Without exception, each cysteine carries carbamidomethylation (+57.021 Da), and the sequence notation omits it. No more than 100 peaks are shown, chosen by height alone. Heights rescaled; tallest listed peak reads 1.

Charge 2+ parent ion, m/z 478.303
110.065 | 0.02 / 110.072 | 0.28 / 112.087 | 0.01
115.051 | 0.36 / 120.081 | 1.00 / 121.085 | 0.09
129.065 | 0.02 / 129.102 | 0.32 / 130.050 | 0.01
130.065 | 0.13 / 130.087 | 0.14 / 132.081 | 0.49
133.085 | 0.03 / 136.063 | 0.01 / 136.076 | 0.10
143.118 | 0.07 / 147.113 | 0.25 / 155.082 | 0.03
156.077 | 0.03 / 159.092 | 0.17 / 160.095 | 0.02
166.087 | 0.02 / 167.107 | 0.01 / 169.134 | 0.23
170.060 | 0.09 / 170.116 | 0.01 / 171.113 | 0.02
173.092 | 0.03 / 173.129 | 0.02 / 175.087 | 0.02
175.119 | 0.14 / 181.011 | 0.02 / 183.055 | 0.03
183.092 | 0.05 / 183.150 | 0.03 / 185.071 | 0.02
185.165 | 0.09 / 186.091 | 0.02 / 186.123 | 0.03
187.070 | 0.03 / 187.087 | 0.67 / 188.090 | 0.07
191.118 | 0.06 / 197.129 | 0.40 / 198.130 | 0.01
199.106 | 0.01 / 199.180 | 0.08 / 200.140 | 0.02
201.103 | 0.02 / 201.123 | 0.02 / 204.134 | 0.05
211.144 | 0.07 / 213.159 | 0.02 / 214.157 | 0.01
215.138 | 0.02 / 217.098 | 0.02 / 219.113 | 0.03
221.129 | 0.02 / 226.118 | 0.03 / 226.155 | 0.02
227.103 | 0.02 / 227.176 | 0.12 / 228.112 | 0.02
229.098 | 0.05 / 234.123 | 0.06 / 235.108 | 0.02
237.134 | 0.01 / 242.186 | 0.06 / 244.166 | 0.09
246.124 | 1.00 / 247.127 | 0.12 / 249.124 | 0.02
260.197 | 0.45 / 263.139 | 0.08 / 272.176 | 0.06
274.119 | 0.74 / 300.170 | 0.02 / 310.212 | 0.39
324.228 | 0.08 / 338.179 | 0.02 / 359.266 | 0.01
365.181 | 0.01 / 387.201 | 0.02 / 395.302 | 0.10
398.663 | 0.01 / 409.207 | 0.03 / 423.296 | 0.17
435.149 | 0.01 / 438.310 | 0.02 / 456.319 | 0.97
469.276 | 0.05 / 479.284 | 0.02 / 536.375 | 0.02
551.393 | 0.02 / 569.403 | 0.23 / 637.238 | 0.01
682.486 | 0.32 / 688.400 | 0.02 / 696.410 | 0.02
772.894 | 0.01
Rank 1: SWLLPVLK (very high)
PTMs: none | Chemical formula: C48H78N10O10 | Calculated monoisotopic mass: 954.5902 Da | Neutral mass: 954.591 Da
Explained peaks:
ion	m/z
y1-H2O	129.10
y1-NH3	130.09
y1	147.11
immonium W	159.09
immonium W isotope	160.10
y2-H2O	242.19
a2	246.12
a2 isotope	247.13
y2	260.20
b2	274.12
internal LPV	310.21
internal LLP	324.23
y3	359.27
b3	387.20
internal LLPV	423.30
y4-H2O	438.31
y4	456.32
y5	569.40
y6	682.49
b6	696.41

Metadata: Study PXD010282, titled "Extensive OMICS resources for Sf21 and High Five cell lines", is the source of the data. The study's record names Spodoptera frugiperda and Trichoplusia ni. The proteins were cleaved with trypsin. Fragment peaks have been charge-reduced to 1+ wherever their charge could be determined.